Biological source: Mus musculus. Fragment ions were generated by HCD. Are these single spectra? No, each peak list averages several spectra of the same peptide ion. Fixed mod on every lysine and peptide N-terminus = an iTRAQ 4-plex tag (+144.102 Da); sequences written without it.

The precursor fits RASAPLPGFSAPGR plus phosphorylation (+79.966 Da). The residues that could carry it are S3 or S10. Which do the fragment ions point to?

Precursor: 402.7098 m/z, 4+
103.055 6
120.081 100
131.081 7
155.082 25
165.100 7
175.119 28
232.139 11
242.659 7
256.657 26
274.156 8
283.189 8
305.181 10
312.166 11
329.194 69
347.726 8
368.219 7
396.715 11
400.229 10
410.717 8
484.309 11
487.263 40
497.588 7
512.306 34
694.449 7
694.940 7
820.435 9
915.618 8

Compatible with b6++ at 410.717, y5 at 487.263 and b6 at 820.435: S3. Not compatible: S10. S3 bears the modification, and the peptide is RAS(+79.97)APLPGFSAPGR.

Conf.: 0.99
Explained peaks: y1 (175.119); y2 (232.139); y3 (329.194); y3++ (165.100); y4 (400.229); y5 (487.263); b6 (820.435); b6++ (410.717); y3-NH3 (312.166); b4-H3PO4 (512.306); b4-H3PO4++ (256.657); b5-H3PO4++ (305.181); internal PG (155.082); imm. F (120.081)